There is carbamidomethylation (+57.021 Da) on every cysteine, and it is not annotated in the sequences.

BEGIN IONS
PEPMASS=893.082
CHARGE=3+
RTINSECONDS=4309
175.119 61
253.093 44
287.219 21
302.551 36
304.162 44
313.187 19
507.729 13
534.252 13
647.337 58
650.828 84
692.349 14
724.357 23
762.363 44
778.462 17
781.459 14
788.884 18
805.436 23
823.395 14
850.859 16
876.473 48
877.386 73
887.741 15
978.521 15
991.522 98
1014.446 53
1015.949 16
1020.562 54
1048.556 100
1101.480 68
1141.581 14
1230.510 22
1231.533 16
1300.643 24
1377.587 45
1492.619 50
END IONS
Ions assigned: 175.119 is y1 | 304.162 is y2 | 534.252 is y4 | 647.337 is y5 | 762.363 is y6 | 877.386 is y7 | 1014.446 is y8 | 507.729 is y8++ | 1101.480 is y9 | 1230.510 is y10 | 1377.587 is y11 | 1492.619 is y12 | 850.859 is y14++ | 692.349 is b5 | 805.436 is b6 | 876.473 is b7 | 1048.556 is b9 | 1300.643 is b11 | 650.828 is b11++ | 724.357 is b12++ | 788.884 is b13++ | 1015.949 is b17++ | 823.395 is b14-H2O++ | 1020.562 is a9 | 253.093 is int HD
Possible identities: {"RIW[Dioxidation]FGIATAHDFESHDDITEER": 0.85, "another sequence or form": 0.15}
Formula: C117H169N33O40; Theoretical neutral mass: 2676.2205 Da; Matched intensity: 79%; Bonds covered: 16 of 21

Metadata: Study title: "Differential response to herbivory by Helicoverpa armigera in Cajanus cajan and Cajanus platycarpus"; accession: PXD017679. In terms of species, the sample is from Cajanus cajan. Conditions of this sample: material: leaf. Peptides were produced with trypsin as the protease. Instrument | Q Exactive HF.